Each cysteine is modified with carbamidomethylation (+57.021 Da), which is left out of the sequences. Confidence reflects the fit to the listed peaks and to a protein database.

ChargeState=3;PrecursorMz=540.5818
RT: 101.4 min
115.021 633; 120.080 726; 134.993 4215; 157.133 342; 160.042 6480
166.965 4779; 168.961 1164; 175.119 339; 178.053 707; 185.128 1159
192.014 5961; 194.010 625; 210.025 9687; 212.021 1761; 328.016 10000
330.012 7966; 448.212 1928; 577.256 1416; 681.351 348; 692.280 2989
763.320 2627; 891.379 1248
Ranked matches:
1. LAAAAMAEGAADESGER (high, 90%)
Mods: none
Theoretical neutral mass: 1618.7257 Da
Mass error: -1.3 ppm
Share of listed intensity explained: 18%
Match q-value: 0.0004
Organism: Pseudomonas putida
Observed mass: 1618.724 Da
Residues the ladder does not order: L1-A2, A3-E8, G9-A10, S14-E16
Annotation: 157.133 = a2 | 175.119 = y1 | 185.128 = b2 | 448.212 = y4 | 577.256 = y5 | 692.280 = y6 | 763.320 = y7 | 891.379 = y9

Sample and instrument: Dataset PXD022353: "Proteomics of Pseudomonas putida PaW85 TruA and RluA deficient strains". The material is from Pseudomonas putida KT2440. The protease here was trypsin. Acquired on LTQ Orbitrap XL.